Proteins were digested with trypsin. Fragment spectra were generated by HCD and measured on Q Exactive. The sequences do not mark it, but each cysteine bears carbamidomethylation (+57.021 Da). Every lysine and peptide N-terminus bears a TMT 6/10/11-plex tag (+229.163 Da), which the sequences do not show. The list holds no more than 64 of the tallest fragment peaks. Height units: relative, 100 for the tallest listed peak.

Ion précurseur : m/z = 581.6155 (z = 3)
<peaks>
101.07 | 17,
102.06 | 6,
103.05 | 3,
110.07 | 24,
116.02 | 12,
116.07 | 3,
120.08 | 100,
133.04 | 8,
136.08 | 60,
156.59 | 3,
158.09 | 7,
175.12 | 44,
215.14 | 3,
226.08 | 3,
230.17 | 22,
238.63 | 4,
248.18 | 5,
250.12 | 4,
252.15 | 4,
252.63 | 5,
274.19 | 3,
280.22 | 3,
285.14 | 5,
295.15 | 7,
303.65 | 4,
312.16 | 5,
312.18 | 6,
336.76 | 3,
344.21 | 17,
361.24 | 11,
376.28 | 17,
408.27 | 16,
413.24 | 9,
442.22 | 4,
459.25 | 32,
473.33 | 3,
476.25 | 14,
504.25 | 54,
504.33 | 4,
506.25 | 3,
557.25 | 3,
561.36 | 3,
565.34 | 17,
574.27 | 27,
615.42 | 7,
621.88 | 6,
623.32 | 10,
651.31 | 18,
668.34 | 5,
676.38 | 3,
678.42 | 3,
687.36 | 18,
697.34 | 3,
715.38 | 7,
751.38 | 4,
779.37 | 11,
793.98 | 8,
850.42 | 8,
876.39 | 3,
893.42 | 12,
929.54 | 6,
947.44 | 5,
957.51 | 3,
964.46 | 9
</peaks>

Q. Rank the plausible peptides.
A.
1. NCFQNYLDFHR (99%)

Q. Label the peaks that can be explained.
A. 175.12 y1 +R; 312.18 y2 +H; 156.59 y2²⁺; 459.25 y3 +F; 574.27 y4 +D; 687.36 y5 +L; 850.42 y6 +Y; 964.46 y7 +N; 344.21 b1 +N; 504.25 b2 +C; 651.31 b3 +F; 779.37 b4 +Q; 893.42 b5 +N; 158.09 y1-NH3; 295.15 y2-NH3; 442.22 y3-NH3; 557.25 y4-NH3; 947.44 y7-NH3; 876.39 b5-NH3; 476.25 a2; 623.32 a3; 751.38 a4; 285.14 int FH; 101.07 Q immonium; 110.07 H immonium; 120.08 F immonium; 133.04 C(cam) immonium; 136.08 Y immonium; 230.17 cleaved tag

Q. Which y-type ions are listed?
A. y1, y2, y3, y4, y5, y6 and y7.

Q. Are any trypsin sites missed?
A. Zero missed sites.